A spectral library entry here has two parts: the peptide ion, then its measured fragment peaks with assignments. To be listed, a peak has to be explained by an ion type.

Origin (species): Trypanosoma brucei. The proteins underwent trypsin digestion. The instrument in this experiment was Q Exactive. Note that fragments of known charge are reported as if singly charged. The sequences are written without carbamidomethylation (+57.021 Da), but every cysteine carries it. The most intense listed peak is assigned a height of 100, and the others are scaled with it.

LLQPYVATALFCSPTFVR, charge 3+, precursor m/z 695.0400
101.072	28	immonium Q
120.081	83	immonium F
133.044	11	immonium C(cam)
136.076	22	immonium Y
175.119	31	y1
199.181	31	a2
227.176	20	b2
233.129	13	int PY-28
242.151	9	int LQ
261.124	20	int PY
355.236	12	b3
360.192	21	int PYV
421.254	7	y3
431.231	12	int PYVA
603.315	12	int PYVATA
619.358	78	y5
706.390	87	y6
714.421	10	b6
866.421	100	y7
868.495	11	b8-18
939.527	22	b9-18
1013.490	92	y8
1126.573	25	y9
1197.602	8	y10
Match confidence: 99%

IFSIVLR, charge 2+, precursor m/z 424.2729
112.087	2	immonium R-17
120.081	53	immonium F
158.093	3	y1-17
173.129	10	int SI-28
175.119	20	y1
201.124	11	int SI
213.158	1	int IV
233.165	40	a2
261.160	6	b2
271.177	7	y2-17
288.202	6	y2
300.192	4	int SIV
370.246	3	y3-17
387.272	7	y3
500.354	3	y4
587.388	100	y5
716.440	2	y6-18
734.455	39	y6
Match confidence: 99%

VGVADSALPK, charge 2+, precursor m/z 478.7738
129.102	58	a2
143.118	16	int VA-28
147.113	18	y1
157.097	41	b2
171.113	10	int VA
211.145	11	int LP
226.155	14	y2-18
244.166	100	y2
256.166	16	b3
345.140	14	int ADSA
357.251	10	y3
470.262	70	precursor-17(2+)
515.319	20	y5
630.346	35	y6
701.383	97	y7
800.453	19	y8
857.472	71	y9
Match confidence: 99%

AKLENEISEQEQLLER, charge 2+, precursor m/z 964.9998
175.119	11	y1
200.140	10	b2
243.136	2	int LE
244.094	2	int EN
295.214	6	b3-18
304.163	4	y2
313.225	4	b3
357.179	4	int LEN
417.245	5	y3
442.269	5	b4
486.224	3	int LENE
530.333	2	y4
539.289	2	b5-17
658.391	8	y5
668.331	5	b6-17
685.356	4	b6
787.438	3	y6
798.436	6	b7
915.493	8	y7
929.483	2	y15(2+)
1044.531	6	y8
1131.567	42	y9
1244.657	19	y10
1373.701	5	y11
1487.738	10	y12
1616.794	10	y13
1928.999	100	precursor
Match confidence: 99%